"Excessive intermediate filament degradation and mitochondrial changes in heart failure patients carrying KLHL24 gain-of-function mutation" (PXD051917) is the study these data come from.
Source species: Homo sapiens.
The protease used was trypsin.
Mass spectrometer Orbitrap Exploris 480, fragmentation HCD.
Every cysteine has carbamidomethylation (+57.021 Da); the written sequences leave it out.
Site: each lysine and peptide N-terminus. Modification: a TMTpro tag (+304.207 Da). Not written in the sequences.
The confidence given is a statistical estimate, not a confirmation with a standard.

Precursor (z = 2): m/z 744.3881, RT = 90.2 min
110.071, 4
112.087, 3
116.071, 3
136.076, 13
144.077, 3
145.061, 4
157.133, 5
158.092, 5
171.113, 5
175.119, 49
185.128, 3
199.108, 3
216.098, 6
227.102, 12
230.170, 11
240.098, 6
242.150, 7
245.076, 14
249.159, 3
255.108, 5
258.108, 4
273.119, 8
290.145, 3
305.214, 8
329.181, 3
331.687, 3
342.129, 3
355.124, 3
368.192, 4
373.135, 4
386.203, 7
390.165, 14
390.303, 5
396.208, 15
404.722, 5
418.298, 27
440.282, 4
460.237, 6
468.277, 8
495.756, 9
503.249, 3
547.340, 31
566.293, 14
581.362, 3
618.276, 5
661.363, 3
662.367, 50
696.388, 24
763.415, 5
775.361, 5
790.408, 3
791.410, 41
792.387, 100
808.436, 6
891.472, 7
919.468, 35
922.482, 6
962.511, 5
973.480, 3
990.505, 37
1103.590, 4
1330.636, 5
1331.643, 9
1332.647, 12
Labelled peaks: y1 +R at 175.119, y2 +D at 290.145, y4 +YI at 566.293, y6 +PE at 792.387, b1 +Y at 468.277, b2 +L at 581.362, b3 +D at 696.388, b5 +PE at 922.482, y1-NH3 at 158.092, y2-NH3 at 273.119, y3-NH3 at 386.203, y6-NH3 at 775.361, a1 at 440.282, internal DPE at 342.129, internal PEY at 390.165, internal PEYI at 503.249, internal PEYID at 618.276, imm(R-NH3) at 112.087, imm(Y) at 136.076, cleaved tag at 305.214
Proposed peptide: YLDPEYIDR
Estimated probability: 99%
Runners-up: none close
Error: -0.8 ppm
Cleavages seen: 6 of 8
Protein match: Dynactin subunit 3 (DCTN3, O75935)
Location: 67-75